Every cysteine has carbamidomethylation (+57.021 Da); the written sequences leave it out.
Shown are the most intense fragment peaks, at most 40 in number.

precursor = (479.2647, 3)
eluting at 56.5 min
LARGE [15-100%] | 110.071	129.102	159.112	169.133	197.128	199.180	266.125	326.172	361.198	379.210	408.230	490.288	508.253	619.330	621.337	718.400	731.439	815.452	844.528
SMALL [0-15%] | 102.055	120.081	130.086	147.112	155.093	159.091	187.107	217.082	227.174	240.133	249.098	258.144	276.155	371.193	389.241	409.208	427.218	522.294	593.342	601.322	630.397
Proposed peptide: HQLEIPVETIEK
Certainty: confident
PTMs: none
Matched intensity: 73%
Cleavages seen: 9 of 11
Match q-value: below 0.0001
Source protein: Uncharacterized protein (TGME49_245450, A0A125YKF9)
Protein positions: 31-42
Stretches of unproven order: H1-Q2, P6-V7
Matched peaks: {"508.253": "b4", "815.452": "y7", "621.337": "b5", "619.330": "y5", "266.125": "b2", "408.230": "y7²⁺", "718.400": "p²⁺", "110.071": "immonium H", "169.133": "internal-PV-CO", "379.210": "b3", "326.172": "internal-PVE", "129.102": "y1-H2O", "197.128": "internal-PV", "361.198": "b3-H2O", "490.288": "y4", "593.342": "a5", "427.218": "internal-PVET", "147.112": "y1", "601.322": "y5-H2O", "276.155": "y2", "258.144": "y2-H2O", "102.055": "immonium E", "249.098": "b2-NH3", "130.086": "y1-NH3", "371.193": "internal-QLE", "389.241": "y3"}

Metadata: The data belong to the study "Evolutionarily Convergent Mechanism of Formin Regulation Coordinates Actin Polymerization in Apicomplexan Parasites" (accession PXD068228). The specimen is from Toxoplasma gondii ME49. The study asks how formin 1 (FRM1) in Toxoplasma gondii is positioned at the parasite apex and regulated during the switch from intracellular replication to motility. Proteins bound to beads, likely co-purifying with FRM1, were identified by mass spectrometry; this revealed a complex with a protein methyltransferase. The proteins were cleaved with trypsin. The mass spectrometer was Orbitrap Eclipse.